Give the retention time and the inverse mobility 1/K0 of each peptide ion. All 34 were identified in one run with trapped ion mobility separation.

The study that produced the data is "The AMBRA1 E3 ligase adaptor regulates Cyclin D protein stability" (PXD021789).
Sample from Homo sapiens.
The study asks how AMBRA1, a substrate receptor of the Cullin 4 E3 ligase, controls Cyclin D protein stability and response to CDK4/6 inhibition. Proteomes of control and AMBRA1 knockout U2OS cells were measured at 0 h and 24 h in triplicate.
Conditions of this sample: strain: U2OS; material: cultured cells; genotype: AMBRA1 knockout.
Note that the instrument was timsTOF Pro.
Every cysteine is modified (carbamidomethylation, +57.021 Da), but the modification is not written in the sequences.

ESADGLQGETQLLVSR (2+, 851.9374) RT 20.1 min; 1/K0 = 1.094
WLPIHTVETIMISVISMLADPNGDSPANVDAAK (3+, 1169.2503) RT 47.1 min; 1/K0 = 1.138
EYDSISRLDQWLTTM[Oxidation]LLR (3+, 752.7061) RT 36.6 min; 1/K0 = 0.994
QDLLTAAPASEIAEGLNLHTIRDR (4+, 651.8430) RT 27.1 min; 1/K0 = 0.946
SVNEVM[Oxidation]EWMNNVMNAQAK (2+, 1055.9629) RT 29.2 min; 1/K0 = 1.188
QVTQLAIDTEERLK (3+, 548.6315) RT 18.0 min; 1/K0 = 0.862
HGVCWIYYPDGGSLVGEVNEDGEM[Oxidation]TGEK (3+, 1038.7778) RT 25.0 min; 1/K0 = 1.053
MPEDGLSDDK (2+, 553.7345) RT 7.3 min; 1/K0 = 0.864
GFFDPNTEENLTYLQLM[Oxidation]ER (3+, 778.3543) RT 28.4 min; 1/K0 = 1.004
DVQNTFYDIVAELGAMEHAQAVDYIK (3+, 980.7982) RT 42.4 min; 1/K0 = 1.052
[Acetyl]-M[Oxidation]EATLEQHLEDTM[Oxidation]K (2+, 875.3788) RT 17.5 min; 1/K0 = 1.136
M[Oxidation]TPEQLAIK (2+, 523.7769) RT 11.7 min; 1/K0 = 0.875
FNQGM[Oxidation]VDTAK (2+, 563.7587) RT 5.2 min; 1/K0 = 0.900
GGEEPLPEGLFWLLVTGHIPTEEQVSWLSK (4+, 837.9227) RT 44.5 min; 1/K0 = 1.040
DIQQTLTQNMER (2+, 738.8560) RT 18.4 min; 1/K0 = 1.008
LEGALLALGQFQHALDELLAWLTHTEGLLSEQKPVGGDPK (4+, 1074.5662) RT 47.0 min; 1/K0 = 1.251
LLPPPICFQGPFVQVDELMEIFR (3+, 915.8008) RT 46.9 min; 1/K0 = 1.013
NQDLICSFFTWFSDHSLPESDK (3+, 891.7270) RT 40.2 min; 1/K0 = 0.991
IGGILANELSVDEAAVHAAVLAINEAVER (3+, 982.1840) RT 43.8 min; 1/K0 = 1.078
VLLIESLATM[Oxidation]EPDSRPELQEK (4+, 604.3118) RT 20.5 min; 1/K0 = 0.899
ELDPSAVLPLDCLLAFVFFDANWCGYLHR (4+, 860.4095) RT 47.1 min; 1/K0 = 1.026
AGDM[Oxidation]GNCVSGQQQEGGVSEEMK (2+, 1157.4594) RT 9.6 min; 1/K0 = 1.206
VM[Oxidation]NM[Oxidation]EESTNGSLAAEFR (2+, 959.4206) RT 16.3 min; 1/K0 = 1.129
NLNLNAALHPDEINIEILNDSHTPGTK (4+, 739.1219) RT 27.4 min; 1/K0 = 1.016
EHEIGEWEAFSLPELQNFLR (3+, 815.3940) RT 37.1 min; 1/K0 = 0.934
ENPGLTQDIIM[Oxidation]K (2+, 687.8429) RT 16.2 min; 1/K0 = 0.970
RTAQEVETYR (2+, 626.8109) RT 3.9 min; 1/K0 = 0.926
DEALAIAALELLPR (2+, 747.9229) RT 37.3 min; 1/K0 = 1.113
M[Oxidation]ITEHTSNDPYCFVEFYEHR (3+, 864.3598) RT 22.6 min; 1/K0 = 1.028
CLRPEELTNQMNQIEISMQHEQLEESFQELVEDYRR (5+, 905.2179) RT 34.5 min; 1/K0 = 1.102
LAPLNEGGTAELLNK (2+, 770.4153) RT 19.9 min; 1/K0 = 1.057
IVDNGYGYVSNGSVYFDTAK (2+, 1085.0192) RT 21.9 min; 1/K0 = 1.227
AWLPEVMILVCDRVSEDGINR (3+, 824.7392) RT 35.8 min; 1/K0 = 0.962
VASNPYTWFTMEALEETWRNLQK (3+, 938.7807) RT 39.9 min; 1/K0 = 1.111